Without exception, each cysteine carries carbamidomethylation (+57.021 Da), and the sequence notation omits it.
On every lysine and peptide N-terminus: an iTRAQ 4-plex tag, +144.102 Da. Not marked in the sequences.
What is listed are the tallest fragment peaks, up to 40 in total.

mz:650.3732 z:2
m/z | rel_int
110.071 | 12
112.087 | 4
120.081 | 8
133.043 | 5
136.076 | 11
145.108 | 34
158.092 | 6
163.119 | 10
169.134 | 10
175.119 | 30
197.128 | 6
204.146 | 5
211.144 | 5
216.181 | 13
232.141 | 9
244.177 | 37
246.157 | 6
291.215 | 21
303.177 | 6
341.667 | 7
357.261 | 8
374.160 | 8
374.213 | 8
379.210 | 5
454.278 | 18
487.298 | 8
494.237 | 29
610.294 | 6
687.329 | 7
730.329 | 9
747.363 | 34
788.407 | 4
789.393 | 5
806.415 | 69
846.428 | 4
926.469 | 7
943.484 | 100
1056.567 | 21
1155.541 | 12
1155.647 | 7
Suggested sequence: VIPVPGTTSER
Estimated probability: 99%
Modified residues: only the fixed ones
Calculated mass: 1298.7316 Da
Intensity explained: 53%
Bond coverage: 5 of 10
Organism: Mus musculus
Neutral mass: 1298.732 Da
Matched peaks:
112.087 R-NH3 immonium
145.108 tag ion
158.092 y1-NH3
169.134 internal PV-CO
175.119 y1
197.128 internal PV
211.144 internal IP
216.181 a1
244.177 b1
357.261 b2
730.329 y7-NH3
747.363 y7
846.428 y8
943.484 y9
1056.567 y10

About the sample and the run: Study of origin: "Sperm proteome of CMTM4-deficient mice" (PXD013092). Organism(s): Mus musculus. Experimental condition: material: sperm; itraq mix: Cmtm4 knockout and wild type. Digest: trypsin. Tandem mass spectra were obtained on Q Exactive.